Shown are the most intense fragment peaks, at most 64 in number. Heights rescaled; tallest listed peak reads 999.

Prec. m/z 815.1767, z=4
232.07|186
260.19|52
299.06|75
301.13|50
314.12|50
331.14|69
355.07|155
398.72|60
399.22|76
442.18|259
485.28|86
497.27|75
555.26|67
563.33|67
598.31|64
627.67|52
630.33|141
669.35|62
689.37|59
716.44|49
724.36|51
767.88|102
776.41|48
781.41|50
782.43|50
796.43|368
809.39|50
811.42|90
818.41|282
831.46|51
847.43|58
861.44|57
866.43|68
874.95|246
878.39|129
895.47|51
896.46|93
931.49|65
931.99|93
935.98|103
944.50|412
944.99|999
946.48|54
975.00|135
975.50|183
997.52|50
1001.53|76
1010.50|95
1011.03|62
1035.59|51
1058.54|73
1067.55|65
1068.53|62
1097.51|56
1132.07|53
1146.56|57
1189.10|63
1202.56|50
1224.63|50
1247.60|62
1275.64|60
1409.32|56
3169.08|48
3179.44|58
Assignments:
  260.19 y(2) +IK
  716.44 y(7)
  831.46 y(8) +D
  946.48 y(9) +D
  1146.56 y(11) +AE
  1247.60 y(12) +T
  724.36 y(14)^2+ +SL
  767.88 y(15)^2+ +S
  818.41 y(16)^2+ +T
  874.95 y(17)^2+ +L
  931.49 y(18)^2+ +I
  975.00 y(19)^2+ +S
  1010.50 y(20)^2+ +A
  1067.55 y(21)^2+ +N
  1132.07 y(22)^2+ +E
  811.42 b(8)
  809.39 y(16)-H2O^2+
  866.43 y(17)-NH3^2+
  1001.53 y(20)-H2O^2+
  1058.54 y(21)-H2O^2+
  497.27 PNTAL internal
  598.31 PNTALT internal
  931.99 y(18)^2+ isotope
  975.50 y(19)^2+ isotope
Call: NVPNTALTALENASILTSSLTAEDDRGGSVIK (strong, 90%)
Mods: none
Backbone bonds with an ion: 16 of 31
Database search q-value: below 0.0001
Organism: Homo sapiens
Measured neutral mass: 3256.678 Da

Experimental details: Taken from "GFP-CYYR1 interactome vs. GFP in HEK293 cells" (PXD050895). Sampled organism(s): Homo sapiens. Recorded for this sample: strain: HEK293; material: cell lysate; extract: GFP-Trap affinity pull-down. Proteins were subjected to digestion with trypsin. The instrument in this experiment was Q Exactive HF-X; ions were fragmented by HCD.